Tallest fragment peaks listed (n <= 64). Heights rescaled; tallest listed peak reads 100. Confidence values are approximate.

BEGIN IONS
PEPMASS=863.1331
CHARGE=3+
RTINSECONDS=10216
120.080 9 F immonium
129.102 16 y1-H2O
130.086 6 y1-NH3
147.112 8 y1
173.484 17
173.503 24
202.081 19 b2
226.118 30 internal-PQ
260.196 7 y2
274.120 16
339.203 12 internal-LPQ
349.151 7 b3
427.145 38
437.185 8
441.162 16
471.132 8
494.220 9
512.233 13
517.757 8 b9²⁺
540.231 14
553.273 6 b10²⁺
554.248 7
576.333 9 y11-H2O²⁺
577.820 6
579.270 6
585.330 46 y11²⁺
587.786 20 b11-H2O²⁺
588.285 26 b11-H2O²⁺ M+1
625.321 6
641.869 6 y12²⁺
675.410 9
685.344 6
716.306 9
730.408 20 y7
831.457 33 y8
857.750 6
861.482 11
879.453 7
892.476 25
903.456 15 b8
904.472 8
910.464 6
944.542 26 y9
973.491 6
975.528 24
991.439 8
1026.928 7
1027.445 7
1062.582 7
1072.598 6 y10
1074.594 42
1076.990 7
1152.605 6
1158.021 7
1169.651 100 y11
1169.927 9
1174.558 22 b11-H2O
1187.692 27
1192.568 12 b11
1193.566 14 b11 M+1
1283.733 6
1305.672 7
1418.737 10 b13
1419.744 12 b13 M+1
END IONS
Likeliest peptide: SNFSKPELMASLLPQLTGAENVLK (99%)
Intensity explained: 53%
Bond coverage: 14 of 23
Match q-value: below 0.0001
Protein: Nck-associated protein 1-like (Nckap1l, Q8K1X4)
Organism: Mus musculus
Precursor neutral mass: 2586.377 Da

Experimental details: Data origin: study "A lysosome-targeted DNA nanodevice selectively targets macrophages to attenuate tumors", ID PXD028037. organism=Mus musculus. Peptides were generated by digestion with trypsin. Note that the data were acquired on Orbitrap Fusion Lumos with HCD fragmentation.